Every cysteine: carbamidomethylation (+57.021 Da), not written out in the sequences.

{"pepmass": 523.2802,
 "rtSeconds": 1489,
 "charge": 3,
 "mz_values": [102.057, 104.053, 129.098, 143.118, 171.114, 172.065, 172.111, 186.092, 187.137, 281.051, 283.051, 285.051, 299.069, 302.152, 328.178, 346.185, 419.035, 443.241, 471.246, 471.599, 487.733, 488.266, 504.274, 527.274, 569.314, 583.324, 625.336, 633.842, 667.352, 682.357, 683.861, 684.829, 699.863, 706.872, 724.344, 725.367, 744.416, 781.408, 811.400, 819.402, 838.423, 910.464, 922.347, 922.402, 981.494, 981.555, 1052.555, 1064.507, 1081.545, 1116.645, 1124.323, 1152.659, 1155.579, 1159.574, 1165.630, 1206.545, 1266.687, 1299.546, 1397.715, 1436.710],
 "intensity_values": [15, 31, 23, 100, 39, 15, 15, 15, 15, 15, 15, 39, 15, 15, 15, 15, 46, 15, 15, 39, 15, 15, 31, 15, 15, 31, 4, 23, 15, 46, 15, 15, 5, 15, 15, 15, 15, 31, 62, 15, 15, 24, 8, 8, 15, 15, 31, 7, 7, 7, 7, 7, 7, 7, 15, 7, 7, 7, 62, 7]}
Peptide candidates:
1. AVMTLAAVEGLEAHR (confidence 99%)
Modifications: none
Elemental formula: C67H114N20O21S
Theoretical neutral mass: 1566.8188 Da
Matched intensity: 43%
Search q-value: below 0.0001
Observed mass: 1566.819 Da
Order taken from the database: A1-V2, L11-R15
Assignments: M immonium 104.05, a2 143.12, b2 171.11, b3 302.15, b6-H2O 569.31, y11++ 583.32, y5 625.34, y12++ 633.84, y6 682.36, y7 811.40, y8 910.46, y9 981.49, y10 1052.56, y11 1165.63, y12 1266.69, y13 1397.72

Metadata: Conditions of this sample: organism: Schwanniomyces etchellsii; strain: CECT 11406; material: yeast cells. Proteolytic enzyme: trypsin. Note that the instrument was TripleTOF 6600+.